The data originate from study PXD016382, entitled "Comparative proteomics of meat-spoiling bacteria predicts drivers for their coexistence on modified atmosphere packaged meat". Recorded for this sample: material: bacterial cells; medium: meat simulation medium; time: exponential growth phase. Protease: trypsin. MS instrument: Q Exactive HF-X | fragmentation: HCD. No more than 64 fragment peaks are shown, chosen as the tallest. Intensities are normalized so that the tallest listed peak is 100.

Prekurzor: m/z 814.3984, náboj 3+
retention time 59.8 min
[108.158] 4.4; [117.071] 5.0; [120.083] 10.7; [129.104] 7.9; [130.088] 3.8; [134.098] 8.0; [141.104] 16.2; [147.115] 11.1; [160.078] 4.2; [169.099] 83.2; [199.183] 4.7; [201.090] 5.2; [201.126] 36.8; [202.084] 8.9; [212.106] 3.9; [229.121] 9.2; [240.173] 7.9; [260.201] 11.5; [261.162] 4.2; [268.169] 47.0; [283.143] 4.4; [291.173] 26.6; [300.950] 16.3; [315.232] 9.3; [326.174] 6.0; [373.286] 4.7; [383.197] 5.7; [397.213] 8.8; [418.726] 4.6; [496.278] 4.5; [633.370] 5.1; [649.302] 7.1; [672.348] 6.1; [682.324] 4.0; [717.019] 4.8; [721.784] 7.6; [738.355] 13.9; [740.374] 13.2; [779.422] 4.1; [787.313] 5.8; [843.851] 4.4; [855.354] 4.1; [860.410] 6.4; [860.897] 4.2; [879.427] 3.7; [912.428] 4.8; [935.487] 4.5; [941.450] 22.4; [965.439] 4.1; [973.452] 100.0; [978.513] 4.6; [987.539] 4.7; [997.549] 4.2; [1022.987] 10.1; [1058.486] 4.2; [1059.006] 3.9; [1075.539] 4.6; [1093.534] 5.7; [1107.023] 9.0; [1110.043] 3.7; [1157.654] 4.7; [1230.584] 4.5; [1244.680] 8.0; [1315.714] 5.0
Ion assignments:
| m/z | ion |
|---|---|
| 129.104 | y1-H2O |
| 130.088 | y1-NH3 |
| 147.115 | y1 |
| 201.126 | a2 |
| 229.121 | b2 |
| 260.201 | y2 |
| 268.169 | internal-PAV |
| 326.174 | b3 |
| 373.286 | y3 |
| 397.213 | b4 |
| 496.278 | b5 |
| 633.370 | y5 |
| 672.348 | y11^2 |
| 738.355 | y19^3 |
| 860.410 | y14^2 |
| 879.427 | y7 |
| 941.450 | y16-CH4SO^2 |
| 965.439 | b9-H2O |
| 973.452 | y16^2 |
| 978.513 | y8 |
| 1022.987 | y17^2 |
| 1058.486 | y18^2 |
| 1075.539 | y9-H2O |
| 1093.534 | y9 |
| 1107.023 | y19^2 |
| 1230.584 | y10 |
Sequence: DIPAVPENM(ox)DLHDVMDEMIIK
Confidence: confident, 99%
Molecular formula: C104H169N25O36S3
Theoretical neutral mass: 2440.1324 Da
Matched intensity: 51%
Backbone bonds with an ion: 14 of 20
Neutral mass: 2440.173 Da
Residues whose order the peaks leave open: D1-I2, P6-E7, N8-D10, M15-D16, E17-M18